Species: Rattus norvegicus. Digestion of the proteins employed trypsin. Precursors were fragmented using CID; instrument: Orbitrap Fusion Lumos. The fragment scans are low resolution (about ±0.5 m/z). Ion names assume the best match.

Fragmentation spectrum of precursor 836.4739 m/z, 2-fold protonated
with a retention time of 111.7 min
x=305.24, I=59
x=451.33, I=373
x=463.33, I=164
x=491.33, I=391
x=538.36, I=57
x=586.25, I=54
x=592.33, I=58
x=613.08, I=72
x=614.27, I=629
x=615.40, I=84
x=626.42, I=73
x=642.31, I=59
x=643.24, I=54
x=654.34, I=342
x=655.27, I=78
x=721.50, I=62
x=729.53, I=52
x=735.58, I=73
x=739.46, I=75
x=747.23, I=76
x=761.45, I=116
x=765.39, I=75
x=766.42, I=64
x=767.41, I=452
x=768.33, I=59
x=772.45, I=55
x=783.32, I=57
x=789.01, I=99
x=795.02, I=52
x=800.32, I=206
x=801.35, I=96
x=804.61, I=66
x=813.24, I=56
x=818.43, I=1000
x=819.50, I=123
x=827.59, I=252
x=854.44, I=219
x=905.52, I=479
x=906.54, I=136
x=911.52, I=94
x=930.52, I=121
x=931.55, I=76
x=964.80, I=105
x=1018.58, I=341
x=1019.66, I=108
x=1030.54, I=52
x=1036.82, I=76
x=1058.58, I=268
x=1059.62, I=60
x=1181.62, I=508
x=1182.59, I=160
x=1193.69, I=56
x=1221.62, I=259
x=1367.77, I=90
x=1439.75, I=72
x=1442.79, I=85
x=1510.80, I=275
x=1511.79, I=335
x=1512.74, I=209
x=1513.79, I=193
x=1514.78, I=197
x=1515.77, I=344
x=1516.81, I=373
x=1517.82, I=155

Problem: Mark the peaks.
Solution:
451.33 → y1 +K(+304.21)
614.27 → y2 +Y
761.45 → y3 +F
818.43 → y4 +G
905.52 → y5 +S
1018.58 → y6 +L
1181.62 → y7 +Y
491.33 → b1 +(+304.21)-W
654.34 → b2 +Y
767.41 → b3 +L
854.44 → b4 +S
911.52 → b5 +G
1058.58 → b6 +F
1221.62 → b7 +Y
463.33 → a1
626.42 → a2
739.46 → a3
1030.54 → a6
1193.69 → a7
827.59 → precursor-H2O 2+
615.40 → y2 iso1
655.27 → b2 iso1
768.33 → b3 iso1
819.50 → y4 iso1
906.54 → y5 iso1
1019.66 → y6 iso1
1059.62 → b6 iso1
1182.59 → y7 iso1

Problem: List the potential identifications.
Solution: (+304.21)-WYLSGFYK(+304.21)
How sure: very high, 99%